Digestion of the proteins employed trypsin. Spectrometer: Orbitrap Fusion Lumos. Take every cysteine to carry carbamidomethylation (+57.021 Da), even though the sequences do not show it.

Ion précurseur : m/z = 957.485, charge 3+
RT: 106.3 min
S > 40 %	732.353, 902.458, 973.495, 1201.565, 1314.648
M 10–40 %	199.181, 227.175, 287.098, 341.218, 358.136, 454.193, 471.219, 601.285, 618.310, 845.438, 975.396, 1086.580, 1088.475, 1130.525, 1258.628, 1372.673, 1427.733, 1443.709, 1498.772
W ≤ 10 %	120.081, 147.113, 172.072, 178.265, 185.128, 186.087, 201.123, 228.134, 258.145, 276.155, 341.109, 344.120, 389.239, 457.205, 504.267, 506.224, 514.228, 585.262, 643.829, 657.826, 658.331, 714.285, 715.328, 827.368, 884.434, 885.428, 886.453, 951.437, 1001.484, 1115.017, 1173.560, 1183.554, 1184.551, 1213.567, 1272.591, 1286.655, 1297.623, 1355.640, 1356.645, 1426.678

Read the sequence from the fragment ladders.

Precursor m/z 957.485, charge 3+, neutral mass 2869.433 Da.

Stepping through the y ions from the C-terminus, beginning from water plus a proton (19.018):
y1 147.113: +128.095 = K
y2 276.155: +129.042 = E
y3 389.239: +113.084 = L/I
y4 504.267: +115.028 = D
y5 618.310: +114.043 = N
y6 732.353: +114.043 = N
y7 845.438: +113.085 = L/I
y8 902.458: +57.020 = G
y9 973.495: +71.037 = A
y10 1086.580: +113.085 = L/I
y12 1258.628: +172.048 = a gap that may be D + G (this step gives no order)
y13 1372.673: +114.045 = N
y14 1443.709: +71.036 = A
Last y ion to MH+: 1426.73 = a gap, not read here

In the b series, reading runs from the N-terminus and begins at a proton (1.007):
b2 227.175: +226.168 = maybe L/I + L/I
b3 341.218: +114.043 = N
b? 886.453: +545.235 = a gap, not read here
b? 1001.484: +115.031 = D
b? 1130.525: +129.041 = E
b? 1201.565: +71.040 = A
b? 1314.648: +113.083 = L/I
b? 1427.733: +113.085 = L/I
b? 1498.772: +71.039 = A

Sequence with mass gaps: [226.168]N[545.235]DEALLAN[172.048]LAGLNNDLEK. Any L could be I.

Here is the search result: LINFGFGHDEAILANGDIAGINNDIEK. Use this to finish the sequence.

226.168: LI, 226.168 by calculation
545.235: FGFGH, 545.239 by calculation
172.048: GD, 172.048 by calculation
Its calculated mass is 2869.425 Da, and the precursor gives 2869.433.

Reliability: 0.99
Fragment annotation: y1 at 147.11, y2 at 276.16, y3 at 389.24, y4 at 504.27, y5 at 618.31, y6 at 732.35, y7 at 845.44, y8 at 902.46, y9 at 973.50, y10 at 1086.58, y12 at 1258.63, y13 at 1372.67, y14 at 1443.71, b2 at 227.18, b3 at 341.22, b8 at 886.45, b9 at 1001.48, b10 at 1130.53, b11 at 1201.57, b11 2+ at 601.29, b12 at 1314.65, b12 2+ at 657.83, b13 at 1427.73, b14 at 1498.77, y2-H2O at 258.15, y6-NH3 at 715.33, y8-NH3 at 885.43, y13-NH3 at 1355.64, y14-NH3 at 1426.68, b11-H2O at 1183.55, b12-NH3 at 1297.62, a2 at 199.18, a12 at 1286.66, int(NG) at 172.07, int(AI) at 185.13, int(AN) at 186.09, int(IN) at 228.13, int(NGD) at 287.10, int(NND) at 344.12, int(ANGD) at 358.14, int(INND) at 457.21, immonium F at 120.08, b12 2+ isotope at 658.33, b11-H2O isotope at 1184.55, y13-NH3 isotope at 1356.65